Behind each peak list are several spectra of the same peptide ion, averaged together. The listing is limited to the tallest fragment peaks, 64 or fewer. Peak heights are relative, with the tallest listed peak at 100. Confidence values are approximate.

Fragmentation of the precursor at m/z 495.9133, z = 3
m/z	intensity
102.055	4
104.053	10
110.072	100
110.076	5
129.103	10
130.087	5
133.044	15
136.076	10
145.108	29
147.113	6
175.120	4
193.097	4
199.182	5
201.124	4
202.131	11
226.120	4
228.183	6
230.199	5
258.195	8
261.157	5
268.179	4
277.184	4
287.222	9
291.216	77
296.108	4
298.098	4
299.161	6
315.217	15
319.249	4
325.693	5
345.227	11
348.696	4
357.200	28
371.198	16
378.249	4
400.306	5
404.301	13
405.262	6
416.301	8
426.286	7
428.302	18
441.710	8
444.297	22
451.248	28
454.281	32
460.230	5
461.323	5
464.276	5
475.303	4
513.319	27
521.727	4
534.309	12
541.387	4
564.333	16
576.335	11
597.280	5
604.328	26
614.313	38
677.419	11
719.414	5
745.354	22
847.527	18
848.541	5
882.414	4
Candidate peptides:
1. (itraq4)-LSVC(cam)HMC(cam)YK(itraq4) (prob. 99%)
Modified residues: an iTRAQ 4-plex tag on the N-terminus, carbamidomethylation on C4, carbamidomethylation on C7 and an iTRAQ 4-plex tag on K9; Elemental formula: C58[13C]6H104N16[15N]2O16S3; Calculated monoisotopic mass: 1484.7182 Da; Share of listed intensity explained: 57%; Bonds covered: 8 of 8
Marked peaks:
imm M	104.053
imm H	110.072
imm C(cam)	133.044
imm Y	136.076
cleaved tag	145.108
a1	230.199
b1	258.195
y1	291.216
int. C(cam)H	298.098
b2	345.227
b5++	371.198
a3	416.301
b3-H2O	426.286
y5++	441.710
b3	444.297
y2	454.281
y6++	521.727
a4	576.335
b4	604.328
y3	614.313
y4	745.354
y5	882.414

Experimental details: The sample analysed here came from Plasmodium falciparum. The peptide ions were fragmented by HCD.